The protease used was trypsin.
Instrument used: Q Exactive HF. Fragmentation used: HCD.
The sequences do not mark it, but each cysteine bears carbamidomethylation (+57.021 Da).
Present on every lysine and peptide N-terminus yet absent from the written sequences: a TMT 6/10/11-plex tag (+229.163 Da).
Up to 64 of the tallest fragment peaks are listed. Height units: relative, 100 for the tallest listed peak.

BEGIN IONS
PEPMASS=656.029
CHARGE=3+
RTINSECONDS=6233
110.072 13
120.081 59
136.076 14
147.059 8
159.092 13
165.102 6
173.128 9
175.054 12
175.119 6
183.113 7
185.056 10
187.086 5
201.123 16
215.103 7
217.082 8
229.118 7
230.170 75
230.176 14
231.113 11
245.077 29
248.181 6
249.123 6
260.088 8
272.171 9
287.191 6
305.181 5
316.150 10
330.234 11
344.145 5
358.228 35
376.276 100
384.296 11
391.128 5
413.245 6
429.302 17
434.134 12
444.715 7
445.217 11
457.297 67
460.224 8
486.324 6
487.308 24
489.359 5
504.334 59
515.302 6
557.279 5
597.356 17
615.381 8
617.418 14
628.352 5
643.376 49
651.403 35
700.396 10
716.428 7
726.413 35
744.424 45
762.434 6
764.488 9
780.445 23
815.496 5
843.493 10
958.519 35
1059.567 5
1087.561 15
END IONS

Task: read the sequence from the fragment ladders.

Precursor at m/z 656.029 and 3+, hence neutral mass 1965.065 Da.

y ions: C-terminus first, starting mass water plus a proton (19.018):
y1 376.276: +357.258 = K(+229.16)
y2 504.334: +128.058 = Q
y3 651.403: +147.069 = F
y4 780.445: +129.042 = E
Gap from the last y ion to MH+: 1185.63 = a gap, left open

For the b series, read from the N-terminus and start from a proton (1.007):
b1 287.191: +286.184 = G with the terminal +229.16
b2 358.228: +71.037 = A
b3 457.297: +99.069 = V
b4 643.376: +186.079 = W
b5 744.424: +101.048 = T
b6 843.493: +99.069 = V
b7 958.519: +115.026 = D
b8 1087.561: +129.042 = E

Joining the ladders at b 1087.561 and y 780.445: 99.07 = V

With a calculated mass of 1965.061 Da, GAVWTVDEVEFQK is the matched peptide.

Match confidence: confident, 99%
Interpreted peaks: 120.081 (imm(F)); 159.092 (imm(W)); 173.128 (internal TV-CO); 183.113 (internal TV-H2O); 201.123 (internal TV); 215.103 (internal VD); 217.082 (internal DE-CO); 229.118 (internal EV); 230.170 (whole tag); 245.077 (internal DE); 287.191 (b1); 316.150 (internal TVD); 330.234 (a2); 344.145 (internal VDE); 358.228 (b2); 376.276 (y1); 429.302 (a3); 457.297 (b3); 486.324 (y2-H2O); 487.308 (y2-NH3); 504.334 (y2); 615.381 (a4); 643.376 (b4); 651.403 (y3); 716.428 (a5); 726.413 (b5-H2O); 744.424 (b5); 762.434 (y4-H2O); 780.445 (y4); 815.496 (a6); 843.493 (b6); 958.519 (b7); 1059.567 (a8); 1087.561 (b8)